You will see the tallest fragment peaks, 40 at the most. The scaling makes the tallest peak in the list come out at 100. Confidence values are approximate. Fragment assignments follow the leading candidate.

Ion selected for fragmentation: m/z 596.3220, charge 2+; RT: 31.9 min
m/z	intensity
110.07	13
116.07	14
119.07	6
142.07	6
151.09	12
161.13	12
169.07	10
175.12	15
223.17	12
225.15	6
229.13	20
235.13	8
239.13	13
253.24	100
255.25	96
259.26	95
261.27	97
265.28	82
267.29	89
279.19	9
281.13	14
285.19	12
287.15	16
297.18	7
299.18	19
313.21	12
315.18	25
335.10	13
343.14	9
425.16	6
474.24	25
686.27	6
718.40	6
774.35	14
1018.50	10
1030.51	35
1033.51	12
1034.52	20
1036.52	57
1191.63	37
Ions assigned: y1 +R 175.12; y4 +QGN 474.24; y7 +AND 774.35; b4 718.40
Suggested sequence: (+304.21)-IANDQGNR, probability 0.55
Precursor neutral mass: 1190.629 Da

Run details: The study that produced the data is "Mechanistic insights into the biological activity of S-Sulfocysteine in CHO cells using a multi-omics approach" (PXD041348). The sample comes from Cricetulus griseus. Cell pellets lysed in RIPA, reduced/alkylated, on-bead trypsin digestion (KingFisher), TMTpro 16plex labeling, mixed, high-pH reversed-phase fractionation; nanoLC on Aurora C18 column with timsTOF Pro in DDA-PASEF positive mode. The proteins were cleaved with trypsin. The measurements were made on timsTOF Pro.